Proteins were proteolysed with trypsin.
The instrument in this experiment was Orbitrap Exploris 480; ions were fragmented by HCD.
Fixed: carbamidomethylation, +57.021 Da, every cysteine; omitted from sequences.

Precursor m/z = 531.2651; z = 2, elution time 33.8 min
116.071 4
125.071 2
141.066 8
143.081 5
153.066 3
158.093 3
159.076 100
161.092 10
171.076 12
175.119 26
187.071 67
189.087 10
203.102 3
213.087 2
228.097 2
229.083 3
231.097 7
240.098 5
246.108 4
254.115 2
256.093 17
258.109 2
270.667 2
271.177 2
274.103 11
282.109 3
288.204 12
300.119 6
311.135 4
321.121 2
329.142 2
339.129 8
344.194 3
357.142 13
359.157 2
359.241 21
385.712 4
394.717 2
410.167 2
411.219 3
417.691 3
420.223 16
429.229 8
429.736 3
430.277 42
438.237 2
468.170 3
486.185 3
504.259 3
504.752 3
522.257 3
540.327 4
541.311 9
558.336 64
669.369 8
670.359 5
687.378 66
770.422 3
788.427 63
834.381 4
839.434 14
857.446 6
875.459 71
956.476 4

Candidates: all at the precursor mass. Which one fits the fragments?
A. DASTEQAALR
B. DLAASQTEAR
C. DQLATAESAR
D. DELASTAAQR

(A)
Counting the matched b and y ions gives 13 for A, 1 for B, 1 for C and 1 for D.

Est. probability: 99%
Ion assignments:
  143.081 int(AA)
  158.093 y1-NH3
  159.076 a2
  161.092 int(ST-CO)
  171.076 int(ST-H2O)
  175.119 y1
  187.071 b2
  189.087 int(ST)
  203.102 int(TE-CO)
  213.087 int(TE-H2O)
  231.097 int(TE)
  240.098 int(EQ-H2O)
  246.108 a3
  256.093 b3-H2O
  258.109 int(EQ)
  271.177 y2-NH3
  274.103 b3
  288.204 y2
  344.194 y6++
  357.142 b4-H2O
  359.157 int(TEQ)
  359.241 y3
  385.712 y7-H2O++
  394.717 y7++
  429.229 y8-H2O++
  430.277 y4
  438.237 y8++
  486.185 b5-H2O
  522.257 precursor-H2O++
  541.311 y5-NH3
  558.336 y5
  669.369 y6-H2O
  670.359 y6-NH3
  687.378 y6
  770.422 y7-H2O
  788.427 y7
  857.446 y8-H2O
  875.459 y8